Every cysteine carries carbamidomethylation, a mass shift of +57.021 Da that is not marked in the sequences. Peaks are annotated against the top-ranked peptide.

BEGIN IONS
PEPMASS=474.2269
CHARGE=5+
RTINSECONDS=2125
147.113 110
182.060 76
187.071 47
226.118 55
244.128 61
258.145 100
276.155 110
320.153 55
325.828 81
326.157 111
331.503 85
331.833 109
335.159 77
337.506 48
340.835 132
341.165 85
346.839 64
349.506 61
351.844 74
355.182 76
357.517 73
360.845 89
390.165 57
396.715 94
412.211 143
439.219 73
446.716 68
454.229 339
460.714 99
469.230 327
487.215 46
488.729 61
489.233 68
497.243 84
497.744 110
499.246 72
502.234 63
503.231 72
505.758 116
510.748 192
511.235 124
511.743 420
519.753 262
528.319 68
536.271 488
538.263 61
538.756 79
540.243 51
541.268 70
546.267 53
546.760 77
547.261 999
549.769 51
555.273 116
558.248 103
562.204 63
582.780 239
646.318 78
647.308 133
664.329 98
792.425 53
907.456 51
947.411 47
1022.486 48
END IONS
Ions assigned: y(1) +K at 147.113, y(2) +E at 276.155, y(3) +Y at 439.219, y(4) +P at 536.271, y(5) +Q at 664.329, y(6) +K at 792.425, y(6)++ at 396.715, y(7) +D at 907.456, y(7)++ at 454.229, y(8) +D at 1022.486, y(8)++ at 511.743, y(9)++ +A at 547.261, y(10)++ +A at 582.780, y(2)-H2O at 258.145, y(5)-H2O at 646.318, y(5)-NH3 at 647.308, y(8)-NH3++ at 503.231, internal GE at 187.071, internal QP at 226.118, internal DK at 244.128, internal PYE at 390.165, internal DDKQ at 487.215
Suggested sequence: KKLGEMWNN(+0.98)TAADDKQPYEK - 40%; alternatively KKLGEMWN(+0.98)NTAADDKQPYEK - 40%; alternatively KKLGEMWNNTAADDKQPYEK at M+1 - 5%
Protein's organism: Homo sapiens
Observed mass: 2366.098 Da

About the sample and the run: Derived from Homo sapiens. Recorded for this sample: strain: NB4; material: cells; medium: RPMI-1640; method: label-free nanoLC-MS/MS, Q Exactive, Top10 HCD. Ions fragmented via HCD.